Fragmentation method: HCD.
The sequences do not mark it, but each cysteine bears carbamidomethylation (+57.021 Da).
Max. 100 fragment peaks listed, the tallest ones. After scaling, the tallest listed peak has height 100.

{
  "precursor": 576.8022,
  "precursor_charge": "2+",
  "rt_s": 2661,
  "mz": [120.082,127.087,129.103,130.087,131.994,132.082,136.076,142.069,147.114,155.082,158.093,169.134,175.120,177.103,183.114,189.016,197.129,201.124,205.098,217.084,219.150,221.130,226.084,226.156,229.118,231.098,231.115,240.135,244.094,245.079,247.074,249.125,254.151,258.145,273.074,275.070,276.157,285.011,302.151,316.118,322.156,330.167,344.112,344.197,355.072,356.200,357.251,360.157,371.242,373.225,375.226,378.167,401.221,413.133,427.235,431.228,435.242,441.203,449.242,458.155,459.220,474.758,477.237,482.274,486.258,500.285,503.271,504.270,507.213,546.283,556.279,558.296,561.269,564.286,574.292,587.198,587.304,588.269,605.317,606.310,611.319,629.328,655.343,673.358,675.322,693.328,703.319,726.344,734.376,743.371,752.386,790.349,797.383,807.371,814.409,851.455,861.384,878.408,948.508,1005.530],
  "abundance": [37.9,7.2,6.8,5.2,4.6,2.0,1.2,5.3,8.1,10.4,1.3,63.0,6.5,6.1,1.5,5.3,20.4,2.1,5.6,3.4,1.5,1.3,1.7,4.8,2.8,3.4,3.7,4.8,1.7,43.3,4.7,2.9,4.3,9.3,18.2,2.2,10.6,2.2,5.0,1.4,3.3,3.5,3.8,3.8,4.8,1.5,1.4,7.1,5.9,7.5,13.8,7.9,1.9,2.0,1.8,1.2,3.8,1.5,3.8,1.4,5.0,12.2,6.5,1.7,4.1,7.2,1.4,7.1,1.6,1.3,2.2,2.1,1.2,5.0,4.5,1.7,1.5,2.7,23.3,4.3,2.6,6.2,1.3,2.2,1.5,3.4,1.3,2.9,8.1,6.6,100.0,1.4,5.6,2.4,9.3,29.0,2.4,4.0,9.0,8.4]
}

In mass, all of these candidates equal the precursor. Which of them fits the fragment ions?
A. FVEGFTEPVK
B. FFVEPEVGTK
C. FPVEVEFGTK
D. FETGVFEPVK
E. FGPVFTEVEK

Answer: E, FGPVFTEVEK. Matching the b and y ions to the spectrum gives 3 for A, 3 for B, 4 for C, 4 for D and 14 for E.

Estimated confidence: 0.99
Peak annotations:
* 752.386 = y6
* 169.134 = internal PV-28
* 120.082 = F immonium
* 851.455 = y7
* 605.317 = y5
* 197.129 = internal PV
* 375.226 = y3
* 474.758 = y8^2+
* 276.157 = y2
* 155.082 = internal GP
* 258.145 = y2-18
* 948.508 = y8
* 1005.530 = y9
* 147.114 = y1
* 734.376 = y6-18
* 378.167 = internal FTE
* 373.225 = a4
* 127.087 = internal GP-28
* 360.157 = internal FTE-18
* 504.270 = y4
* 129.103 = y1-18
* 477.237 = internal VFTE
* 177.103 = a2
* 205.098 = b2
* 130.087 = y1-17
* 302.151 = b3
* 574.292 = internal PVFTE
* 254.151 = internal GPV
* 486.258 = y4-18
* 344.197 = internal PVF
* 231.115 = internal FT-18
* 330.167 = internal TEV
* 231.098 = internal TE
* 249.125 = internal FT
* 229.118 = internal EV
* 673.358 = internal PVFTEV
* 201.124 = internal EV-28
* 401.221 = b4
* 587.304 = y5-18
* 503.271 = y9^2+
* 221.130 = internal FT-28